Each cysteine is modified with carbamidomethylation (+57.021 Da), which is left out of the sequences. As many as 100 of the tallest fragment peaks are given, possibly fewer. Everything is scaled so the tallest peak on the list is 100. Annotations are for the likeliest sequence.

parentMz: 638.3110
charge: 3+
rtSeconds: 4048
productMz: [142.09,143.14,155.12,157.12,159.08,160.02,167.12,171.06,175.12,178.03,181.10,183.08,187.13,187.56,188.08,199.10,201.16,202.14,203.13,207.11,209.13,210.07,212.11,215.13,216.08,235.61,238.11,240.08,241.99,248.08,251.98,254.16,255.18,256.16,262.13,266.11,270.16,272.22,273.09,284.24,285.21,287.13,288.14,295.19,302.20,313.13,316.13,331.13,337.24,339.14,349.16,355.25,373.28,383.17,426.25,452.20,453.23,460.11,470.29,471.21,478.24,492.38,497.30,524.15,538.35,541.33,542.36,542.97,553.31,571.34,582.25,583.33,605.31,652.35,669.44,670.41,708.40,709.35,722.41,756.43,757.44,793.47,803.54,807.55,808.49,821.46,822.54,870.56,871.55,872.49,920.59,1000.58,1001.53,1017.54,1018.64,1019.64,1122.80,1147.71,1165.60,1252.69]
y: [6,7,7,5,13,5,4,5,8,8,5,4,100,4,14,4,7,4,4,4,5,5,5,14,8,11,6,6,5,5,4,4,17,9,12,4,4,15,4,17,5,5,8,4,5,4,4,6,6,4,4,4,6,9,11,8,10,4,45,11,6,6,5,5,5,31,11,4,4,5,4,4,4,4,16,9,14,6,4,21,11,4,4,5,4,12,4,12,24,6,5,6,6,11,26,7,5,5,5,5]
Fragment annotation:
m/z 175.12: y1 +R
m/z 272.22: y2 +P
m/z 373.28: y3 +T
m/z 470.29: y4 +P
m/z 235.61: y4 2+
m/z 541.33: y5 +A
m/z 669.44: y6 +Q
m/z 756.43: y7 +S
m/z 870.56: y8 +N
m/z 1017.54: y9 +F
m/z 215.13: b2 +TI
m/z 302.20: b3 +S
m/z 821.46: b15 2+
m/z 157.12: y1-H2O
m/z 254.16: y2-H2O
m/z 255.18: y2-NH3
m/z 355.25: y3-H2O
m/z 453.23: y4-NH3
m/z 652.35: y6-NH3
m/z 284.24: b3-H2O
m/z 383.17: b4-H2O
m/z 187.13: a2
m/z 471.21: y4 isotope
m/z 542.36: y5 isotope
m/z 670.41: y6 isotope
m/z 757.44: y7 isotope
Best candidate: TISVTCSFFNSQAPTPR (high, 99%)
Chemical formula: C83H129N23O27S
Theoretical neutral mass: 1911.9149 Da
Share of listed intensity explained: 48%
Cleavages seen: 11 of 16
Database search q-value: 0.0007
Stretches of unproven order: T1-I2, V4-F8

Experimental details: The digest was prepared with trypsin. Fragmentation technique: HCD. Low-resolution MS/MS; allow 0.5 m/z on fragment masses.